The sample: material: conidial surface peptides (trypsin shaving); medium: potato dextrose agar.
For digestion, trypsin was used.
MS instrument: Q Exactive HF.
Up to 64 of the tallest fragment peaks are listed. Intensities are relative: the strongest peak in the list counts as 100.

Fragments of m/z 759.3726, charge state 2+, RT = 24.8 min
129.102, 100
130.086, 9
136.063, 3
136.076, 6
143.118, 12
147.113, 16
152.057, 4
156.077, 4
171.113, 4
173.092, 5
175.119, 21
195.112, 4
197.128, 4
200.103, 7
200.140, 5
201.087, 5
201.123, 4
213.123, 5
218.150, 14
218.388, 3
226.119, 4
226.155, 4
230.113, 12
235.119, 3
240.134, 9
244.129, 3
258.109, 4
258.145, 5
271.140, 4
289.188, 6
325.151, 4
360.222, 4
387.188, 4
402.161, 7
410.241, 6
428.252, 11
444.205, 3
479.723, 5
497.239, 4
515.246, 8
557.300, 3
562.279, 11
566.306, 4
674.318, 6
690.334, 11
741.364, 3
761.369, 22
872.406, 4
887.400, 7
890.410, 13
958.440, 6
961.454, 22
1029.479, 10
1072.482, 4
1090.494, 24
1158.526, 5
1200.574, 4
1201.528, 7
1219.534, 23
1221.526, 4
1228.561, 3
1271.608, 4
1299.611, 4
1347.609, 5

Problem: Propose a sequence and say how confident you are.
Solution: AVKEEAEAQGAMQR (prob. 99%)

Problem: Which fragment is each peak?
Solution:
143.118: a2
171.113: b2
175.119: y1
387.188: internal KEE
410.241: b4-H2O
428.252: b4
557.300: b5
562.279: y5
674.318: y12++
690.334: y6
761.369: y7
872.406: y8-H2O
890.410: y8
961.454: y9
1072.482: y10-H2O
1090.494: y10
1201.528: y11-H2O
1219.534: y11
1347.609: y12